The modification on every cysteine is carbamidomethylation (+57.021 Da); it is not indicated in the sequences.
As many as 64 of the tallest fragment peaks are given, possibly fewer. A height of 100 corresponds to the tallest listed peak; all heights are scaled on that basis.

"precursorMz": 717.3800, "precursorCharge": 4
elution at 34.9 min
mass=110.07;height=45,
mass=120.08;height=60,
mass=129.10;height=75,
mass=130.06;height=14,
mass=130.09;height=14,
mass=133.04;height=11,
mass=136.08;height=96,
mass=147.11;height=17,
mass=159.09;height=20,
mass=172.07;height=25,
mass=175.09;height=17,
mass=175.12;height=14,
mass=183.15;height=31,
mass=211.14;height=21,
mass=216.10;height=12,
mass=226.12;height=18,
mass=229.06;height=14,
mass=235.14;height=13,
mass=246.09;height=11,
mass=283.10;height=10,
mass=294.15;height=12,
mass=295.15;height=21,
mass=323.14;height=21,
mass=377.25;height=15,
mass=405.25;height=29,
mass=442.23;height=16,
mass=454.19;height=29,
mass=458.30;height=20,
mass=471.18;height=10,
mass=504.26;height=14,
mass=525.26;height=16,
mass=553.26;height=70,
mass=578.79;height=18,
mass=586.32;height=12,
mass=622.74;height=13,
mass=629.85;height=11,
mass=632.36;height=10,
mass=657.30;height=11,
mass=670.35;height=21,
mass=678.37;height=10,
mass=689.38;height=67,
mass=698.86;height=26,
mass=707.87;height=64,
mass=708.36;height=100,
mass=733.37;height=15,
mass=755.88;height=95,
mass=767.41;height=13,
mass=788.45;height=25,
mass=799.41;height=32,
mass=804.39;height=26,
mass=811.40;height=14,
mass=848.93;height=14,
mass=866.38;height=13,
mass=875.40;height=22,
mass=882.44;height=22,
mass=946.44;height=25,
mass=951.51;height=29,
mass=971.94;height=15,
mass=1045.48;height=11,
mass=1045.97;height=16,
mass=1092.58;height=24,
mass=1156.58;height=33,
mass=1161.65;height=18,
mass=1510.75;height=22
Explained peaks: immonium H at 110.07 | a2 at 129.10 | y1-NH3 at 130.09 | immonium Y at 136.08 | y1 at 147.11 | immonium W at 159.09 | b3 at 294.15 | int. PPPI at 405.25 | y4 at 458.30 | b13^3+ at 504.26 | y12^2+ at 629.85 | y6 at 632.36 | b11^2+ at 670.35 | y7 at 689.38 | b12^2+ at 698.86 | b13^2+ at 755.88 | y8 at 788.45 | y9 at 951.51 | y11 at 1161.65 | b13 at 1510.75
Leading candidate: VGHIYRLEGWQGNPPPIYVGSSPTLK at M+1 [90%]
PTMs: none
Molecular formula: C133H201N35O36
Protein: N-acetylgalactosaminyltransferase 7 (GALNT7, Q86SF2)
Residues: 438-463
Species: Homo sapiens
Precursor neutral mass: 2865.491 Da (M+1 peak)
Order not fixed by the main ion series: V1-H3, I4-Q11, P16-I17, P23-L25

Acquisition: Origin (species): Homo sapiens. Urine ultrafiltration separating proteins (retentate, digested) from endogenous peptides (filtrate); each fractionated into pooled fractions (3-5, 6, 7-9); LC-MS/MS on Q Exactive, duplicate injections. Recorded for this sample: material: urine; clinical group: healthy; extract: protein fraction (ultrafiltration retentate, digested); fraction: fraction 7-9; method: LC-MS/MS, Q Exactive. For these spectra the fragmentation method was HCD.